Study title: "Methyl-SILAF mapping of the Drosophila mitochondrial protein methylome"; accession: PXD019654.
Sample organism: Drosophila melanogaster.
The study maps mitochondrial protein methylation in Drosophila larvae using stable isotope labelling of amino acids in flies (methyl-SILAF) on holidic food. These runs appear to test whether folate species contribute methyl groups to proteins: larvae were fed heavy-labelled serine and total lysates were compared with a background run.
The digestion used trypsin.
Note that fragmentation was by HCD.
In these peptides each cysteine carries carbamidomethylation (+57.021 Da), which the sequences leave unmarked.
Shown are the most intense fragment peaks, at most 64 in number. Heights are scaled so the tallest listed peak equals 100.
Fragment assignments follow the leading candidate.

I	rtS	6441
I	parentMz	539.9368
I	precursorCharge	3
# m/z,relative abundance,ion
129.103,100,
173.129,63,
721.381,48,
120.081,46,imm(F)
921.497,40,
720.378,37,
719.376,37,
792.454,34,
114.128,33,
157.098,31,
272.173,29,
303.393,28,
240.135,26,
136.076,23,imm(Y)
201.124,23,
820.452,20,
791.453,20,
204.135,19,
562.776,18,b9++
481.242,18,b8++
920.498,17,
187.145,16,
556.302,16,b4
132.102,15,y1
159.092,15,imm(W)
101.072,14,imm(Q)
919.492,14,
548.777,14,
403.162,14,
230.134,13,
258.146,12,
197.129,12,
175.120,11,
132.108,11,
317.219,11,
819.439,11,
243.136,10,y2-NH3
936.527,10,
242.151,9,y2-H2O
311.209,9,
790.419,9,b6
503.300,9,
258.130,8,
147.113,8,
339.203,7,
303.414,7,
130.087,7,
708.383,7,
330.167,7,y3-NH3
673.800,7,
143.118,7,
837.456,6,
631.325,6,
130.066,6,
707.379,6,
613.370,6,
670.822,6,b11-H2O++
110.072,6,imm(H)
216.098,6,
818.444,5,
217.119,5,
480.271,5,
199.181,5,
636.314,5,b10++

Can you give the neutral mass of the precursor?
Subtract 1.00728 from the m/z and multiply the result by 3: 1616.789 Da.

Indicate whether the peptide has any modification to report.
No, nothing to report.

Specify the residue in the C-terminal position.
Leucine or isoleucine (L/I).

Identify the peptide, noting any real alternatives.
RVNWPHGNYFSQI
Confidence: 0.99